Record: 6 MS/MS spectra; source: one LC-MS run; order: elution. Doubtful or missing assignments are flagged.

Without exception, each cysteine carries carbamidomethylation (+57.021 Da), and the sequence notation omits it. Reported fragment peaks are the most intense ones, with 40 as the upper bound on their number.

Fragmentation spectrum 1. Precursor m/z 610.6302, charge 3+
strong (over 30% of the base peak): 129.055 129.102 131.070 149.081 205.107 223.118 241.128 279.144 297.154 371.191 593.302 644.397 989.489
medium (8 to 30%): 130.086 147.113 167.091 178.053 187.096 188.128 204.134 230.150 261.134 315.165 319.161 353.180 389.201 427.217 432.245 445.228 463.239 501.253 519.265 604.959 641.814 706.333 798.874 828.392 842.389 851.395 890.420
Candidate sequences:
- YRVFNTTERDEQGSK [strong, 90%]
Modifications: none
Bond coverage: 4 of 14
Measured neutral mass: 1828.869 Da
Peak assignments: 147.113 is y1; 641.814 is b10++; 706.333 is b11++; 798.874 is b13++; 842.389 is b14++; 129.102 is y1-H2O; 130.086 is y1-NH3; 604.959 is precursor-NH3+++

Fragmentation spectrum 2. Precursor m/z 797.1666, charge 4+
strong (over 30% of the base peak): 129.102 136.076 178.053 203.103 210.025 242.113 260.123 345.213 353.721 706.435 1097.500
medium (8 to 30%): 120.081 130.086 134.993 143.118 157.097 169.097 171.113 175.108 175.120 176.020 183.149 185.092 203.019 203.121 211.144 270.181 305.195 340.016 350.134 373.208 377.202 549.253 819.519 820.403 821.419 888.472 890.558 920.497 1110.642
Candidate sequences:
- MKEIAEAYLGGKVQSAVITVPAYFNDSQR [weak, 60%]
Measured neutral mass: 3184.637 Da
Peak assignments: 175.120 is y1; 1097.500 is y9; 549.253 is y9++; 888.472 is b17++; 120.081 is F immonium; 136.076 is Y immonium
Another precursor seems to contribute: TTGIVMDSGDGVTHTVPIYEGYALPHAILR (4+, m/z 796.66): 203.103 is b2; 260.123 is b3; 373.208 is b4; 706.435 is y6; 819.519 is y7; 890.558 is y8; 1110.642 is y10

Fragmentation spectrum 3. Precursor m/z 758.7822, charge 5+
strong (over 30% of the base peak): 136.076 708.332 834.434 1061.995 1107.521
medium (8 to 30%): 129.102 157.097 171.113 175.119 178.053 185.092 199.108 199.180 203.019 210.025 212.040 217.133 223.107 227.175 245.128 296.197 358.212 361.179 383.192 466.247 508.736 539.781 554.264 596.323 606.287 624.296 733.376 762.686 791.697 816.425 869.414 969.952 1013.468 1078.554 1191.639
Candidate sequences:
- TPPSPGSPLPFLLLSYPSGGSGGGGKHHPNYLMANER [strong, 85%]
Modifications: none
Bond coverage: 14 of 36
Measured neutral mass: 3788.875 Da
Peak assignments: 175.119 is y1; 1107.521 is y9; 554.264 is y9++; 869.414 is y16++; 969.952 is y19++; 1013.468 is y20++; 1061.995 is y21++; 708.332 is y21+++; 762.686 is y22+++; 791.697 is y23+++; 199.108 is b2; 383.192 is b4; 624.296 is b7; 834.434 is b9; 1078.554 is b11; 1191.639 is b12; 606.287 is b7-H2O; 816.425 is b9-H2O; 171.113 is a2; 157.097 is int PS-CO; 185.092 is int PS; 199.180 is int LL-CO; 217.133 is int PF-CO; 227.175 is int LL; 245.128 is int PF; 358.212 is int LPF; 136.076 is Y immonium

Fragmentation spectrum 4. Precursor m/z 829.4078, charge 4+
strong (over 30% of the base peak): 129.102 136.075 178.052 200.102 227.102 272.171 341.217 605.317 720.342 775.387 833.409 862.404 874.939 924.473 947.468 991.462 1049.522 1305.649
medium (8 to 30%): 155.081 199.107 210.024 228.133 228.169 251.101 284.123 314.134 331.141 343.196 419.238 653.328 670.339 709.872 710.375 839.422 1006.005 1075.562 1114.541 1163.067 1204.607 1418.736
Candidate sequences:
- VKDPTEYTGPESYVAQMITEKNLDWFPR [very strong, 99%]
Modifications: none
Bond coverage: 19 of 27
Measured neutral mass: 3313.602 Da
Peak assignments: 272.171 is y2; 419.238 is y3; 605.317 is y4; 720.342 is y5; 947.468 is y7; 1075.562 is y8; 1204.607 is y9; 1305.649 is y10; 653.328 is y10++; 1418.736 is y11; 709.872 is y11++; 775.387 is y12++; 839.422 is y13++; 874.939 is y14++; 924.473 is y15++; 1006.005 is y16++; 1049.522 is y17++; 228.169 is b2; 343.196 is b3; 670.339 is b6; 991.462 is b9; 155.081 is int GP; 199.107 is int PT; 200.102 is int AQ; 227.102 is int PE; 228.133 is int NL; 251.101 is int SY; 284.123 is int GPE; 314.134 is int DPT; 331.141 is int AQM; 136.075 is Y immonium; 710.375 is y11++ 13C

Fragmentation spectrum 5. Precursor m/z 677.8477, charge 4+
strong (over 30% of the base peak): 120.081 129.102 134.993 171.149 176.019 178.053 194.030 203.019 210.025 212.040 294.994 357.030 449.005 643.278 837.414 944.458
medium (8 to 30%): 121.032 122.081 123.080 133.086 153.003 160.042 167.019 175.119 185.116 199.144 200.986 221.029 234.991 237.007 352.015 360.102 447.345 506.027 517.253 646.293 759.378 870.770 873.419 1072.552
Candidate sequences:
- VVDDELATRFLETFKANLENPMR [strong, 90%]
Modifications: none
Bond coverage: 8 of 22
Measured neutral mass: 2707.362 Da
Peak assignments: 175.119 is y1; 517.253 is y4; 646.293 is y5; 759.378 is y6; 873.419 is y7; 944.458 is y8; 1072.552 is y9; 837.414 is y21+++; 199.144 is b2; 171.149 is a2; 360.102 is int DDE; 120.081 is F immonium

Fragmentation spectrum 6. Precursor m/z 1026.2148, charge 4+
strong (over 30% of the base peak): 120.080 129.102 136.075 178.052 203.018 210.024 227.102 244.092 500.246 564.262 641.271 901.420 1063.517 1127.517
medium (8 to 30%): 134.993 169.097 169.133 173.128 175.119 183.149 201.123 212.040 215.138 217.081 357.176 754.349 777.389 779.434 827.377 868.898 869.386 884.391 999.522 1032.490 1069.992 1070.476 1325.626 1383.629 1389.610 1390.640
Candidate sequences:
- SLGQNPTEAELQDMINEVDADGNGTIDFPEFLTM(+15.99)M(+15.99)AR [strong, 90%]
Modifications: oxidation on M34 and oxidation on M35
Bond coverage: 10 of 36
Measured neutral mass: 4100.830 Da
Peak assignments: 175.119 is y1; 641.271 is y5; 754.349 is y6; 901.420 is y7; 1127.517 is y9; 564.262 is y9++; 1389.610 is y11; 201.123 is b2; 500.246 is b5; 827.377 is b8; 1383.629 is b13; 884.391 is y7-NH3; 1063.517 is y9-CH4SO; 173.128 is a2; 244.092 is int ADG; 357.176 is int LQD; 120.080 is F immonium

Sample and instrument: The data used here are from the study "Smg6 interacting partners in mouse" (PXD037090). Sample: Mus musculus. The sample: material: testis lysate; treatment: immunoprecipitation with anti-SMG7. Protease used: trypsin. Acquired on LTQ Orbitrap Elite with HCD.